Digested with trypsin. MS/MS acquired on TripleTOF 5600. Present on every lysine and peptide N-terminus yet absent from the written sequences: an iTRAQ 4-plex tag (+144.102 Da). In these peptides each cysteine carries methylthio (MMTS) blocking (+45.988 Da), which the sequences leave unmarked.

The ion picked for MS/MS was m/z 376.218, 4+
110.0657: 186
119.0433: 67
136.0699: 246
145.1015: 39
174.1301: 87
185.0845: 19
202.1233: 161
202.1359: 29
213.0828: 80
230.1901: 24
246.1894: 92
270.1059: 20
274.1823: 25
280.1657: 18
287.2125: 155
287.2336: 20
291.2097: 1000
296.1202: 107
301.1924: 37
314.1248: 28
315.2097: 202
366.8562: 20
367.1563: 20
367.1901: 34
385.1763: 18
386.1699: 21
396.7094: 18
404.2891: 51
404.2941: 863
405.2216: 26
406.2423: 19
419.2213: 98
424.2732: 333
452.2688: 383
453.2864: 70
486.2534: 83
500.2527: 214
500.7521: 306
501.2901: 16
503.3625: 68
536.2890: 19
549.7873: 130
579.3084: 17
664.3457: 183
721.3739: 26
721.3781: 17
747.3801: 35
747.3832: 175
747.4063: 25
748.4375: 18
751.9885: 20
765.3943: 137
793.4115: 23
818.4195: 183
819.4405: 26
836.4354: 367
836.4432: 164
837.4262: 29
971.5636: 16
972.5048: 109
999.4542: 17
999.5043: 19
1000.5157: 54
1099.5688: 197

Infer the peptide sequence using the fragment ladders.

The precursor ion at m/z 376.218 carries charge 4+, so its neutral mass is 1500.843 Da.

y-ion series, C-terminus onward, starting at 19.018 (water plus a proton):
y1 291.2097: +272.1919 = K(+144.10)
y2 404.2941: +113.0844 = L/I
y3 503.3625: +99.0684 = V
Mass difference, last y ion to MH+: 998.49 = an unresolved gap

Reading from the N-terminal end, the b series starts at a proton (1.007):
b2 315.2097: +314.2024 = a gap that may be A + V, or G + L/I, after taking off the terminal +144.10 (this step gives no order)
b3 452.2688: +137.0591 = H
b5 664.3457: +212.0769 = a gap that may be D + P (this step gives no order)
b6 765.3943: +101.0486 = T
b7 836.4354: +71.0411 = A
b8 999.5043: +163.0689 = Y
From the final b ion to the full peptide (MH+, water subtracted): 484.34 = an unresolved gap

Putting the steps together: [314.2024]H[212.0769]TAYVLK. This is not a full sequence. Leu and Ile weigh the same, so both are written L.

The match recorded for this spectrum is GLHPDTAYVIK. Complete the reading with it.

314.2024 = (+144.10)-GL (calculated 314.208)
212.0769 = PD (calculated 212.080)
The peptide's calculated mass is 1500.854 Da.

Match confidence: secure
Fragment annotation:
mz,ion
291.21,y1
404.29,y2
503.36,y3
315.21,b2
452.27,b3
664.35,b5
765.39,b6
836.44,b7
999.50,b8
500.25,b8²⁺
549.79,b9²⁺
274.18,y1-NH3
747.38,b6-H2O
818.42,b7-H2O
287.21,a2
424.27,a3
501.29,p³⁺
213.08,int PD